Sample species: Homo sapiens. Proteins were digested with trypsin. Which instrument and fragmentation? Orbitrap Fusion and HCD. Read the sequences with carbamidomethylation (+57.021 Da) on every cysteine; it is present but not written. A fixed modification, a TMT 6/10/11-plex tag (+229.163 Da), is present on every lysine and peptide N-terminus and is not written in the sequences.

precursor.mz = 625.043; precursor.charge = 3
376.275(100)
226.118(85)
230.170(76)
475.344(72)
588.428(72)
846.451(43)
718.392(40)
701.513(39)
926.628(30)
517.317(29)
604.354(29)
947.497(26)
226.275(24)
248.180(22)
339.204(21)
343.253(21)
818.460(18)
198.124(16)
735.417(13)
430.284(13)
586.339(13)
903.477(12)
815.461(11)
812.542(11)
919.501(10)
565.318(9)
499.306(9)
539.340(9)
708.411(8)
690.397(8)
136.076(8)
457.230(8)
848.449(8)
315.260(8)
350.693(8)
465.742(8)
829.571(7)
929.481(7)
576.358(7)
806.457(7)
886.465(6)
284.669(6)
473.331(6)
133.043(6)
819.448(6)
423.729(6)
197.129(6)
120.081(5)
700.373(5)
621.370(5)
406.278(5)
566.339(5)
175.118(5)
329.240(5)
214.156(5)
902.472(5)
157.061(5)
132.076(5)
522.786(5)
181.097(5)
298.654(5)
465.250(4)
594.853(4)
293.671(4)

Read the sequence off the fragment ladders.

The uncharged mass of the precursor at m/z 625.043 (3+) is 1872.107 Da.

From the C-terminus, the y series, with water plus one proton (19.018) as its origin:
y1 376.275: +357.257 = K(+229.16)
y2 475.344: +99.069 = V
y3 588.428: +113.084 = L/I
y4 701.513: +113.085 = L/I
y5 829.571: +128.058 = Q
y6 926.628: +97.057 = P
From the final y ion to the full peptide (MH+): 946.49 = an unassigned stretch

For the b series, read from the N-terminus and start from a proton (1.007):
b1 343.253: +342.246 = L/I with the terminal +229.16
b2 430.284: +87.031 = S
b3 517.317: +87.033 = S
b4 604.354: +87.037 = S
b5 718.392: +114.038 = N
b6 846.451: +128.059 = Q
b7 947.497: +101.046 = T

With a calculated mass of 1872.109 Da, ISSSNQTPQILVK is the matched peptide. The mass differences alone cannot distinguish L from I.

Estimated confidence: 99%
Annotation:
198.12	internal PQ-CO
226.12	internal PQ
230.17	tag ion
315.26	a1
339.20	internal PQI
343.25	b1
376.28	y1
430.28	b2
475.34	y2
499.31	b3-H2O
517.32	b3
576.36	a4
586.34	b4-H2O
588.43	y3
604.35	b4
690.40	a5
701.51	y4
718.39	b5
812.54	y5-NH3
818.46	a6
829.57	y5
846.45	b6
919.50	a7
926.63	y6
929.48	b7-H2O
947.50	b7